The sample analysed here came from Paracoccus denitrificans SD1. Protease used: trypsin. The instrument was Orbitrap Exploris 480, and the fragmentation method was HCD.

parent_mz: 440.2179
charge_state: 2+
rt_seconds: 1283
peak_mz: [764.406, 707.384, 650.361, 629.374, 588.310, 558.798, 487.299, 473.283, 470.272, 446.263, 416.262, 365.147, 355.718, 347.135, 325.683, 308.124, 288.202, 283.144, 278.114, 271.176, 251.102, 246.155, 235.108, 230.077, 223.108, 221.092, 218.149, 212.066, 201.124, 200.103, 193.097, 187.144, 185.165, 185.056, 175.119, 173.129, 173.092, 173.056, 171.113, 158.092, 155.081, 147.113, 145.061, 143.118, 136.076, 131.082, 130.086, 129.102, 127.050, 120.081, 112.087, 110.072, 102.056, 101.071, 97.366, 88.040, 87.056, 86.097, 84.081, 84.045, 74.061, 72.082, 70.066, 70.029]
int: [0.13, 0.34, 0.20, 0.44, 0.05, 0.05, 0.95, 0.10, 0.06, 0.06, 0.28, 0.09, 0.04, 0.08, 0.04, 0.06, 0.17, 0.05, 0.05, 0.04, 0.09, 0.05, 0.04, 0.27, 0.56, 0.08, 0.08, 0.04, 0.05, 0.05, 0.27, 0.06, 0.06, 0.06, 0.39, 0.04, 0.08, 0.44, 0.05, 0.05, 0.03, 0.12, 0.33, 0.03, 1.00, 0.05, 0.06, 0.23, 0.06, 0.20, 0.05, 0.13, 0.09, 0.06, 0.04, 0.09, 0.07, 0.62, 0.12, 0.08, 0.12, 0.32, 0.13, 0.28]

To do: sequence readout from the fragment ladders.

Precursor (2+) at m/z 440.2179: neutral mass 878.421 Da.

Stepping through the y ions from the C-terminus, beginning from water plus a proton (19.018):
y1 175.119: +156.101 = R
y2 288.202: +113.083 = L/I
y3 416.262: +128.060 = Q
y4 487.299: +71.037 = A
y5 650.361: +163.062 = Y
y6 707.384: +57.023 = G
y7 764.406: +57.022 = G
End of the y ladder to MH+: 115.02 = D

With a proton (1.007) as the starting point, the b ladder from the N-terminus reads:
b2 173.056: +172.049 = a gap (could be D + G, in either order)
b3 230.077: +57.021 = G

matched_peptide = DGGYAQIR; calculated_mass = 878.425 Da. The mass differences alone cannot distinguish L from I.

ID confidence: 99%
Labelled peaks: y1 at 175.119, y2 at 288.202, y3 at 416.262, y4 at 487.299, y5 at 650.361, y5²⁺ at 325.683, y6 at 707.384, y7 at 764.406, b2 at 173.056, b3 at 230.077, y1-NH3 at 158.092, y2-NH3 at 271.176, y4-NH3 at 470.272, b3-H2O at 212.066, a1 at 88.040, a2 at 145.061, int. GY-CO at 193.097, int. AQ at 200.103, int. GY at 221.092, int. YA at 235.108, int. GGY at 278.114, Q-NH3 immonium at 84.045, L/I immonium at 86.097, Q immonium at 101.071, R-NH3 immonium at 112.087, Y immonium at 136.076